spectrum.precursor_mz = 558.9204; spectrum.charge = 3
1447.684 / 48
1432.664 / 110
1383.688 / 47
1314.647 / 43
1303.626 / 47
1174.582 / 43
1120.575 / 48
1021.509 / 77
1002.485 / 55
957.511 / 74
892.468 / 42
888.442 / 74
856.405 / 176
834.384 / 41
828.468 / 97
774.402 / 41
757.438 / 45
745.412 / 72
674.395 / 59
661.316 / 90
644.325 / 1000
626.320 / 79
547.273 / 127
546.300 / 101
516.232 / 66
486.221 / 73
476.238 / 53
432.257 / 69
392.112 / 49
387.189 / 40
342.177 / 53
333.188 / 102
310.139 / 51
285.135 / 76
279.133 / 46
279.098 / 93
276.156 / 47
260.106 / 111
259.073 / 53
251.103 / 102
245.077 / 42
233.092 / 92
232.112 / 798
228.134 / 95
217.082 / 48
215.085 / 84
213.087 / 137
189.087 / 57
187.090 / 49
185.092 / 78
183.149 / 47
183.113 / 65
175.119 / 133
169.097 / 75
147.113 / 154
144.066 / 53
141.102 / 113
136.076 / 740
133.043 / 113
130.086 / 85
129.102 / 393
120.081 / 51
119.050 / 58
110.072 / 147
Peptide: YDEM(ox)VEAM(ox)KNVASR
P(correct): 0.99
Runners-up: none close
Modifications: oxidation on M4 and oxidation on M8
Chemical formula: C68H111N19O26S2
Monoisotopic mass: 1673.7389 Da
Precursor error: +0.3 ppm
Matched intensity: 25%
Bonds covered: 9 of 13
Precursor neutral mass: 1673.739 Da
Stretches of unproven order: Y1-D2, E3-M4, A7-M8, A12-S13
Peak identities: 136.076 -> imm. Y, 175.119 -> y1, 251.103 -> a2, 279.098 -> b2, 333.188 -> y3, 392.112 -> int DEM(ox), 432.257 -> y4, 546.300 -> y5, 674.395 -> y6, 828.468 -> y8-CH4SO, 892.468 -> y8, 957.511 -> y9-CH4SO, 1021.509 -> y9, 1120.575 -> y10, 1447.684 -> y13-CH4SO

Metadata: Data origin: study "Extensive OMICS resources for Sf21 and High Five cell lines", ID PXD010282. Species in the dataset: Spodoptera frugiperda and Trichoplusia ni. Recorded for this sample: strain: Sf21; material: cells; extract: tryptic peptides, high pH reversed-phase prefractionated; method: MaxQuant Andromeda peak list, HCD FTMS. The proteins were cleaved with trypsin. Fragments with a clear isotope pattern were recalculated as singly charged ions.